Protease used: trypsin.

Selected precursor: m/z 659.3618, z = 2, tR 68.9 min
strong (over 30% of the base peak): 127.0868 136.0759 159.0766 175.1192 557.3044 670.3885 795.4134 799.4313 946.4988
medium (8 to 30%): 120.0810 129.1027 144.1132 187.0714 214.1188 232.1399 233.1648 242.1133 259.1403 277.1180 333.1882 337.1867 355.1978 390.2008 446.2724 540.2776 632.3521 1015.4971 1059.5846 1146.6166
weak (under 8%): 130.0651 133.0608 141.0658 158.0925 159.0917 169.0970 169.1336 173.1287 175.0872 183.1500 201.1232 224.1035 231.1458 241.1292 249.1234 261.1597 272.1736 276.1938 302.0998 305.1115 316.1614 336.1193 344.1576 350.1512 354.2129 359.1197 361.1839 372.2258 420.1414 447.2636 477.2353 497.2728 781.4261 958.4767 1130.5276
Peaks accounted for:
  175.1192 y1 +R
  361.1839 y3 +GE
  557.3044 y5 +PV
  670.3885 y6 +I
  799.4313 y7 +E
  946.4988 y8 +F
  1059.5846 y9 +L
  1146.6166 y10 +S
  259.1403 b2 +K(carb)S
  372.2258 b3 +L
  158.0925 y1-NH3
  344.1576 y3-NH3
  540.2776 y5-NH3
  781.4261 y7-H2O
  241.1292 b2-H2O
  242.1133 b2-NH3
  354.2129 b3-H2O
  355.1978 b3-NH3
  316.1614 b5-NH3^2+
  144.1132 a1
  231.1458 a2
  159.0766 int GE-CO
  173.1287 int SL-CO
  187.0714 int GE
  201.1232 int SL
  233.1648 int LF-CO
  249.1234 int FE-CO
  261.1597 int LF
  277.1180 int FE
  390.2008 int LFE
  477.2353 int SLFE
  120.0810 imm(F)
Top hit: K(carb)SLFEIPVGER
Reliability: 0.75
Also possible: (carb)-KSLFEIPVGER - 0.15
The peaks do not settle the modification site.
From protein: asparagine--tRNA ligase (PTSG_08758, F2UKL7); Residues: 466-476; Taxon: Salpingoeca rosetta; Measured neutral mass: 1316.709 Da